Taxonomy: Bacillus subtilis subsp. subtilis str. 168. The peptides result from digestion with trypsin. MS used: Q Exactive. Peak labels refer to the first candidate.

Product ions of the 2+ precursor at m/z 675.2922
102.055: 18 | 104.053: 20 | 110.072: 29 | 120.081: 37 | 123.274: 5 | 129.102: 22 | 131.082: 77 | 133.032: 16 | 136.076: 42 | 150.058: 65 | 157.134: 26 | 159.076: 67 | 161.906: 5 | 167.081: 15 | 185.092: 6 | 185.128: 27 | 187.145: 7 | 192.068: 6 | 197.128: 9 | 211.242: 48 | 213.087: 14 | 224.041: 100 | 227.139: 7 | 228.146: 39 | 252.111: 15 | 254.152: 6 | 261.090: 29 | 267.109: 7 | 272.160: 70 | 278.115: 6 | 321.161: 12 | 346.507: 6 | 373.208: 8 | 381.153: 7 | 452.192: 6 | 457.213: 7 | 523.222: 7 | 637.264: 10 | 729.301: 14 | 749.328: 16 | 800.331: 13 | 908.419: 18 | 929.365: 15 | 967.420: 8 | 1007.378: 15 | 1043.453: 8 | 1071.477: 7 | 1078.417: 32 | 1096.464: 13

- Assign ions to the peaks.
  E immonium at 102.055, M immonium at 104.053, H immonium at 110.072, a2 at 131.082, Y immonium at 136.076, y1 at 150.058, int AI-CO at 157.134, b2 at 159.076, int AI at 185.128, int HN at 252.111, b3-H2O at 254.152, y2-H2O at 261.090, int EH at 267.109, b3 at 272.160, int EHN at 381.153, b9 at 908.419, y8 at 1007.378, b10 at 1071.477, y9 at 1078.417

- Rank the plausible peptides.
  SAIANAEHNYEM
Probability correct: 0.99

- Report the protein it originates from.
  Large ribosomal subunit protein uL22 (rplV, P42060), residues 53 to 64.

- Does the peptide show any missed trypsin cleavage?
  Missed cleavages: none.

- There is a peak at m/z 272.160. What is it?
  Identity of m/z 272.160: b3 - the first 3 residues (SAI), charge 1+.